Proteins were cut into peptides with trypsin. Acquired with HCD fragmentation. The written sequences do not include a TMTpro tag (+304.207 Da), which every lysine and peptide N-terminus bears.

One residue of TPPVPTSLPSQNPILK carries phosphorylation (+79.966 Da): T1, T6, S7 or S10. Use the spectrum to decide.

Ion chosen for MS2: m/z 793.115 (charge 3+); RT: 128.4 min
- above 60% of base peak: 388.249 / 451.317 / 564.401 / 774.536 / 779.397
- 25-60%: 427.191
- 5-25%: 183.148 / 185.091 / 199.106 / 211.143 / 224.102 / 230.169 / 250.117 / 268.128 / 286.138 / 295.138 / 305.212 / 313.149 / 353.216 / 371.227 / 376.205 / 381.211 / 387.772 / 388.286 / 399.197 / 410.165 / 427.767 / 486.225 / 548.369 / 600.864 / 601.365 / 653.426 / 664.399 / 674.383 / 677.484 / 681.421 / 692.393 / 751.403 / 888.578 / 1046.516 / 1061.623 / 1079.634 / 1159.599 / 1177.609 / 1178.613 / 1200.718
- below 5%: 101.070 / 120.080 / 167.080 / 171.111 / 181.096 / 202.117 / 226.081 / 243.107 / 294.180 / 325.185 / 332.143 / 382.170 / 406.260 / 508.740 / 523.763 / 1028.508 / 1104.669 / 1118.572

Position of the modification: T1. Written out: T(ph)PPVPTSLPSQNPILK. The signal assigned to b1 at 486.225 and b4 at 779.397 is compatible with T1 and not with T6. With the modification on T1 there is a fit to b1 at 486.225 and b4 at 779.397; with it on S7 there is not. Ion(s) b1 at 486.225, b4 at 779.397 and y8 at 1200.718: match for T1, no match for S10.

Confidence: 99%
Fragment matches:
ion	m/z
Q immonium	101.07
int. PS-H2O	167.08
int. PT-CO	171.11
int. PT-H2O	181.10
int. LP-CO	183.15
int. PS	185.09
int. PT	199.11
int. LP	211.14
int. QN	243.11
int. PTS-H2O	268.13
int. PTS	286.14
int. PPV	294.18
int. PSQ-H2O	295.14
cleaved tag	305.21
int. PSQ	313.15
int. NPI	325.19
y4++	387.77
int. PSQN	427.19
y1	451.32
b1	486.23
y2	564.40
y8++	600.86
y3	677.48
b4-H3PO4	681.42
a4	751.40
y4	774.54
b4	779.40
y5	888.58
b7-H2O	1046.52
b8-H3PO4	1079.63
b8-H2O	1159.60
b8	1177.61
b8 M+1	1178.61
y8	1200.72